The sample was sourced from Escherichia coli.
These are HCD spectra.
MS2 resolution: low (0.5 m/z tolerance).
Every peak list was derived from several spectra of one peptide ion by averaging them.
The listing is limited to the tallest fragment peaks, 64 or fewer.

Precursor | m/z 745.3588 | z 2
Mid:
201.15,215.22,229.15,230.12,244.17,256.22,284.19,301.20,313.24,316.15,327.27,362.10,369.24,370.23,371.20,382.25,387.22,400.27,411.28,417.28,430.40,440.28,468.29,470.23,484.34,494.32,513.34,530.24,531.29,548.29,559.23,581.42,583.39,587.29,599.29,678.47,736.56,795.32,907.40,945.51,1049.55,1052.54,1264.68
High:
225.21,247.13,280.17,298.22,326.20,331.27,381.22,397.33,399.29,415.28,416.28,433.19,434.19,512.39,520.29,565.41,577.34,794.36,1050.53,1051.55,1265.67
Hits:
  LAPSLTLGC(+57.02)GSWGGN - 0.99
Explained intensity: 24% | Bonds covered: 7 of 14 | From protein: Bifunctional aldehyde-alcohol dehydrogenase AdhE (adhE, P0A9Q7) | Protein's organism: Escherichia coli
Peak labels: 229.15 y3-H2O | 247.13 y3 | 369.24 b4 | 415.28 y4-H2O | 433.19 y4 | 520.29 y5 | 559.23 y6-H2O | 565.41 b6-H2O | 577.34 y6 | 583.39 b6 | 678.47 b7-H2O | 736.56 parent-H2O 2+ | 794.36 y8 | 795.32 y8 isotope | 907.40 y9